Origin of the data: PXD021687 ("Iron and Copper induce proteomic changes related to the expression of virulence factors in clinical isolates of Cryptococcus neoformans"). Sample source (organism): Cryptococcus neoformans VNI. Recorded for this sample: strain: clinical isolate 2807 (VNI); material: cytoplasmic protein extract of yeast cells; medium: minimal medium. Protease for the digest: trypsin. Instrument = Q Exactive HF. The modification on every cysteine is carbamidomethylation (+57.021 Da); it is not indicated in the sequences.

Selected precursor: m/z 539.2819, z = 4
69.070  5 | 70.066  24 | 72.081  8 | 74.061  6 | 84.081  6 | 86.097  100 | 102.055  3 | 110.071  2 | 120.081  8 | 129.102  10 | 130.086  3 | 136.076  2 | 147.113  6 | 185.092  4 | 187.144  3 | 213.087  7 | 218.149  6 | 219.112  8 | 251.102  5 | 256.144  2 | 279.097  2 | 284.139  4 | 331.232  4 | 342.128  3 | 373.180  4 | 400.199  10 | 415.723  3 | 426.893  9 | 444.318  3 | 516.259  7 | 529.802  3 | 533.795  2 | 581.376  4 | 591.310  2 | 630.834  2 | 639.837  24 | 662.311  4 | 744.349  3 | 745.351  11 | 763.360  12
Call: KFEAGETIPDEENIHLLAK
Confidence in the match: almost certain
Close rivals: none
Modifications: none
Formula: C96H152N24O32
Calculated monoisotopic mass: 2153.1004 Da
Organism: Cryptococcus neoformans
Precursor neutral mass: 2153.098 Da
Order not fixed by the main ion series: K1-E6, E11-I14
Ion assignments: 70.066 Imm-P, 74.061 y1++, 84.081 Imm-K-NH3, 86.097 Imm-L/I, 102.055 Imm-E, 110.071 Imm-H, 120.081 Imm-F, 129.102 y1-H2O, 130.086 y1-NH3, 147.113 y1, 185.092 int PD-CO, 213.087 int PD, 218.149 y2, 331.232 y3, 342.128 int PDE, 373.180 b7-H2O++, 426.893 y11+++, 444.318 y4, 533.795 y9++, 581.376 y5, 591.310 y10++, 630.834 y11-H2O++, 639.837 y11++, 662.311 b6, 745.351 b7-H2O, 763.360 b7